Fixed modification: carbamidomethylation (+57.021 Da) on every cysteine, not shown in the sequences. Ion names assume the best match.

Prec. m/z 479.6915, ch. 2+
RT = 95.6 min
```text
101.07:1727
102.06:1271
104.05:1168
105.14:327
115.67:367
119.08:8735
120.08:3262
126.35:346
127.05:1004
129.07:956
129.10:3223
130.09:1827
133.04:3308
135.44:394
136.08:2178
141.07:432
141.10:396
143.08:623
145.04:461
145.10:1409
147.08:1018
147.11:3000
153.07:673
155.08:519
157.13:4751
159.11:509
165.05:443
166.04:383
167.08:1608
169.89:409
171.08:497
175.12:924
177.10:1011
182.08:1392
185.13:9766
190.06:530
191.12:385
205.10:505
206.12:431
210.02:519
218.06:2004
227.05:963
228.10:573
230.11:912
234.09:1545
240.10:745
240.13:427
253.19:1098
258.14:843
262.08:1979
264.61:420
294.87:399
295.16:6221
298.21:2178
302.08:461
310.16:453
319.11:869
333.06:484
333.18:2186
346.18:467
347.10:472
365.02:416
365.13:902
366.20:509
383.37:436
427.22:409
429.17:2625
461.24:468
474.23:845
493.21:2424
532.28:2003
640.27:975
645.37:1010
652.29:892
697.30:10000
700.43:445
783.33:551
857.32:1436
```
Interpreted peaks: 102.06: imm. E, 120.08: imm. F, 129.10: y(1)-H2O, 130.09: y(1)-NH3, 133.04: imm. C(cam), 147.11: y(1), 234.09: a(2), 258.14: y(2)-H2O, 262.08: b(2), 319.11: b(3), 333.18: y(3), 347.10: internal-CGE, 365.13: internal-CGF, 429.17: y(7)++, 493.21: y(4), 640.27: y(5), 697.30: y(6), 857.32: y(7)
Top candidate: TCGFCGEK 0.99
Mods: only the fixed ones | Molecular formula: C38H59N11O14S2 | Bond coverage: 6 of 7 | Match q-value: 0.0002 | From protein: Bm8157, isoform d (Bm8157, A0A1P6CDW2) | Position in protein: 329-336 | Residues whose order the peaks leave open: G6-E7

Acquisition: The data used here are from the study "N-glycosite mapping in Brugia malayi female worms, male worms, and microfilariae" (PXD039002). The sample was sourced from Brugia malayi. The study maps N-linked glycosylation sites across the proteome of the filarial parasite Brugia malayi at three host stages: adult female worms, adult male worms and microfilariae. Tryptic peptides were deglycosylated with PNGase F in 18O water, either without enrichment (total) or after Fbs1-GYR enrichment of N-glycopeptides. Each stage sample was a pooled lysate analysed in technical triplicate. The sample: material: whole worms; time: adult male; treatment: PNGase F deglycosylation in 18O water; extract: total tryptic peptides (no enrichment). Proteolytic enzyme: trypsin. Measured on Q Exactive.